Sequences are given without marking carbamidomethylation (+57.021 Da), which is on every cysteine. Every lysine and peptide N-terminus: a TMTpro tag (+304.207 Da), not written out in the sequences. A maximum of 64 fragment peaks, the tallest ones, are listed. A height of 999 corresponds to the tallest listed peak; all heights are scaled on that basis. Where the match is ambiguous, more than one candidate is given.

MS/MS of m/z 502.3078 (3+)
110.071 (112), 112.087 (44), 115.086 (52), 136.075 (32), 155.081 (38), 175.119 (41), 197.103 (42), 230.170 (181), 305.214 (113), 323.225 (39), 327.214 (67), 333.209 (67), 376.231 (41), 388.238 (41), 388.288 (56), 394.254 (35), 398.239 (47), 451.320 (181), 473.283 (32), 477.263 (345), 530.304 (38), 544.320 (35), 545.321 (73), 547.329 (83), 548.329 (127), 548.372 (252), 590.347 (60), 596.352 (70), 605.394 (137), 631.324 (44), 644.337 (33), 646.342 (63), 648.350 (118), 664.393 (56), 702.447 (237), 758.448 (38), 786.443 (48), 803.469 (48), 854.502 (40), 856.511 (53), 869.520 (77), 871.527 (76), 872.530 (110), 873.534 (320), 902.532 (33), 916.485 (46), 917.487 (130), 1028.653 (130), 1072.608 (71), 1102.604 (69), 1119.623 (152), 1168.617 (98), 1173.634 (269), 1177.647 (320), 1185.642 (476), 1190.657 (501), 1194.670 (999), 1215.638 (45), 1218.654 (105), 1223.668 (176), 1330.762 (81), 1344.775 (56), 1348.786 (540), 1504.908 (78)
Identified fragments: y1 (451.320), y2 (548.372), y3 (605.394), y4 (702.447), y7 (1028.653), b2 (477.263), b3 (590.347), b5 (803.469), b5-NH3 (786.443), p (1504.908), immonium R-NH3 (112.087), intact tag (305.214)
Best match: GDLGRPGPK
Assignment confidence: secure, 99%
Modified residues: only the fixed ones | Calculated mass: 1503.9019 Da | Precursor error: -0.2 ppm | Explained intensity: 20% | Backbone bonds with an ion: 6 of 8 | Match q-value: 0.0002 | From protein: Collagen, type IX, alpha 3 (Col9a3, A2ACT7) | Location: 276-284 | Taxon: Mus musculus | Observed mass: 1503.902 Da | Order not shown by the fragments: G1-D2, G4-R5

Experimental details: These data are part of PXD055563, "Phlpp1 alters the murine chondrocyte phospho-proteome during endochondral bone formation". Source organism: Mus musculus. Recorded for this sample: material: chondrocytes; extract: total protein (unenriched); fraction: 08. Protein cleavage by trypsin. Instrument used: Orbitrap Fusion Lumos.